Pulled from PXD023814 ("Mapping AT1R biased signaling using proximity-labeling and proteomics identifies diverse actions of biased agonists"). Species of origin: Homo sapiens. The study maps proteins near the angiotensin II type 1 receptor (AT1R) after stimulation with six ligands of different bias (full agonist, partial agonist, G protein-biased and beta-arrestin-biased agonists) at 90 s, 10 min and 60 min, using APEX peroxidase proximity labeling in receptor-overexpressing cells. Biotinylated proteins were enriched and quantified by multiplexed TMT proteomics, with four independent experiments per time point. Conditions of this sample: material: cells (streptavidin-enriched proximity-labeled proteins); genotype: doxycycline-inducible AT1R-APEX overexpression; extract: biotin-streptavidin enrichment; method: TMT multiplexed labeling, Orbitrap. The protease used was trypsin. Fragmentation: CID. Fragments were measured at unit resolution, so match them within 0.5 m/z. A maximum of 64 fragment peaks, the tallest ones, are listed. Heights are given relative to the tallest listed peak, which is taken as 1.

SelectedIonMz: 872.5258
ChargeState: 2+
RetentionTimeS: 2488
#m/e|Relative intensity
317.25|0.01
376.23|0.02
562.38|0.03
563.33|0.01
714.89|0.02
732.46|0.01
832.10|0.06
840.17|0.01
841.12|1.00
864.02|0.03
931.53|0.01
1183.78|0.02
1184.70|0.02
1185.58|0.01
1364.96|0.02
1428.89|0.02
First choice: [TMT6plex]-SPM[Oxidation]PGVVVAVSVK[TMT6plex] (moderate, 80%); another sequence or form (very low, 20%)
Fragment annotation: y3 (562.38); y10 (1183.78); y12^2 (714.89); y1 (376.23); y5 (732.46); b1 (317.25); y3 M+1 (563.33)